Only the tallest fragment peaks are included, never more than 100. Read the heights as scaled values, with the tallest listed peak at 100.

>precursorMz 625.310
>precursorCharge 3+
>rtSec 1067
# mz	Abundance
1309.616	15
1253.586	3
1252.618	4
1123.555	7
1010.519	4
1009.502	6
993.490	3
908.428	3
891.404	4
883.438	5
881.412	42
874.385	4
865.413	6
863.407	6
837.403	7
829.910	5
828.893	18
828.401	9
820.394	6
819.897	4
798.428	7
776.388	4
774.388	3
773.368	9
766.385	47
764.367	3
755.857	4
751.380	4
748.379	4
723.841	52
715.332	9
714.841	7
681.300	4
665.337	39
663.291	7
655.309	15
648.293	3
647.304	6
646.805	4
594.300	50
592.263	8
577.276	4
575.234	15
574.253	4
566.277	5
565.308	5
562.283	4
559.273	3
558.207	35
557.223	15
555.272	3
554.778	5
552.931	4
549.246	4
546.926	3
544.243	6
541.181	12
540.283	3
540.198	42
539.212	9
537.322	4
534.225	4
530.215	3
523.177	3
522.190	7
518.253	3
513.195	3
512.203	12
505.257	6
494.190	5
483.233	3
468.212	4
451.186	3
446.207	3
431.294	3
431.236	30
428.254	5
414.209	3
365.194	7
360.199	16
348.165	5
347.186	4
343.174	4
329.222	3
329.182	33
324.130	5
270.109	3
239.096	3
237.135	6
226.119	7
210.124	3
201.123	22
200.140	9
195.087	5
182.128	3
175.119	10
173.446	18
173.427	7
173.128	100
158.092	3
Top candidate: SIQVHGENKDTAYAGQR
Match confidence: 99%
PTMs: none | Calculated mass: 1872.9078 Da | Intensity explained: 62% | Bonds covered: 13 of 16 | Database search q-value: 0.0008 | From protein: Selenocysteine-specific elongation factor (selB, Q182I0) | Position in protein: 225-241 | Taxon: Clostridioides difficile | Neutral mass: 1872.908 Da
Identified fragments: 173.128 a2 | 723.841 y13²⁺ | 594.300 y5 | 766.385 y7 | 881.412 y8 | 665.337 y6 | 329.182 b3 | 431.236 y4 | 201.123 b2 | 828.893 y15-NH3²⁺ | 360.199 y3 | 655.309 y12²⁺ | 1309.616 y12 | 175.119 y1 | 828.401 y15-H2O²⁺ | 773.368 y14²⁺ | 715.332 y13-NH3²⁺ | 1123.555 y10 | 365.194 internal QVH | 714.841 y13-H2O²⁺ | 837.403 y15²⁺ | 237.135 internal VH | 1009.502 y9 | 865.413 b8 | 863.407 y8-H2O | 505.257 y9²⁺ | 428.254 b4 | 195.087 internal HG | 565.308 b5 | 324.130 internal HGE | 554.778 b10²⁺ | 577.276 y5-NH3 | 751.380 b7 | 748.379 y7-H2O | 343.174 y3-NH3 | 562.283 y10²⁺ | 414.209 y4-NH3 | 158.092 y1-NH3 | 451.186 internal DTAY | 764.367 y14-H2O²⁺

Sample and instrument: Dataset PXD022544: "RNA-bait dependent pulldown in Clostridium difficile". Species: Clostridioides difficile 630. RNA-binding proteins of Clostridium difficile strain 630 were captured from cell lysate with biotinylated bait RNAs on streptavidin beads and identified by mass spectrometry. Sample details: strain: 630; material: cell lysate; extract: RNA-bait pull-down eluate (streptavidin beads). Digestion enzyme: trypsin. Acquired on Orbitrap Fusion with HCD.